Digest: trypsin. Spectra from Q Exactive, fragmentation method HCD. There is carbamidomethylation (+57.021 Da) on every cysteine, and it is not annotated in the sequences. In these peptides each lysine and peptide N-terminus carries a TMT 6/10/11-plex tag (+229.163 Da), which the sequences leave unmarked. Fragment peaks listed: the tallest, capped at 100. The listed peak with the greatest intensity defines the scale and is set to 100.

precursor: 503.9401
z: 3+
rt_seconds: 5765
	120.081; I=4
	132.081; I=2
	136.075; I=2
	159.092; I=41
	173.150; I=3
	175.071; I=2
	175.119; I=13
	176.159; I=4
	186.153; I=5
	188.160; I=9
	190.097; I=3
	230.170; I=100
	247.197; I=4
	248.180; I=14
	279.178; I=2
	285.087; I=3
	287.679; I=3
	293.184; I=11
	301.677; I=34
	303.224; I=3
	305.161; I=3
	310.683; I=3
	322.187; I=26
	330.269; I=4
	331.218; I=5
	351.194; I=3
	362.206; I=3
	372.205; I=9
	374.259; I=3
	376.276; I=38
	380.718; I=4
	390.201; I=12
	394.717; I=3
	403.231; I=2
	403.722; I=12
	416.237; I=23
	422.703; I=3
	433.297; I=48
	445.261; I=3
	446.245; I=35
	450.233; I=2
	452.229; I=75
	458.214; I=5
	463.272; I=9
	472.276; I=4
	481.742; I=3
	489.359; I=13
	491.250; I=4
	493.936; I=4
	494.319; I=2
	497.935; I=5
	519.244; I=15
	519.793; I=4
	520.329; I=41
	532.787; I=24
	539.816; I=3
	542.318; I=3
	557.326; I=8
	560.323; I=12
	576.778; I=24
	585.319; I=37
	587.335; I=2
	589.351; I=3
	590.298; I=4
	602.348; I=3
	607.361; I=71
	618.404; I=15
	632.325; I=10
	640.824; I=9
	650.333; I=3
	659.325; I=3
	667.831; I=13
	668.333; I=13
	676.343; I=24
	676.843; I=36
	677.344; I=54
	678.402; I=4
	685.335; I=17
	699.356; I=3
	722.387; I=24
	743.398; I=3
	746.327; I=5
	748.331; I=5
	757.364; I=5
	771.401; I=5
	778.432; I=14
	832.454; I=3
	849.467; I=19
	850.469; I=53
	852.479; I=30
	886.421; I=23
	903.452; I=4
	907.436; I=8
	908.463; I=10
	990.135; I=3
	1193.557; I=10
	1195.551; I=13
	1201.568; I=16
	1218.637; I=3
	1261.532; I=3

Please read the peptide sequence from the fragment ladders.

With a charge of 3+, the precursor at m/z 503.9401 amounts to 1508.798 Da as a neutral molecule.

y series from the C-terminal end, starting value H2O + H+ (19.018):
y1 376.276: +357.258 = K(+229.16)
y2 433.297: +57.021 = G
y3 520.329: +87.032 = S
y4 607.361: +87.032 = S
y5 722.387: +115.026 = D
y6 908.463: +186.076 = W
The whole peptide (MH+) lies 601.34 above the last y ion, matching a gap of unknown composition

The b ladder begins at 1.007 (a proton) and is read from the N-terminus:
b1 331.218: +330.211 = T with the terminal +229.16
b2 446.245: +115.027 = D
b3 602.348: +156.103 = R
b5 903.452: +301.104 = a gap consistent with D + W

The peptide TDRWDSSGK is the match, with a theoretical mass of 1508.799 Da.

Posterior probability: 0.99
Ion assignments:
- 376.276: y1+ +K
- 433.297: y2+ +G
- 520.329: y3+ +S
- 607.361: y4+ +S
- 722.387: y5+ +D
- 908.463: y6+ +W
- 532.787: y7++ +R
- 590.298: y8++ +D
- 331.218: b1+ +T
- 446.245: b2+ +D
- 602.348: b3+ +R
- 301.677: b3++
- 394.717: b4++ +W
- 903.452: b5+ +D
- 452.229: b5++
- 589.351: y4-H2O+
- 585.319: b3-NH3+
- 771.401: b4-NH3+
- 886.421: b5-NH3+
- 303.224: a1+
- 497.935: precursor-H2O+++
- 458.214: DRW internal
- 159.092: immonium W
- 230.170: whole tag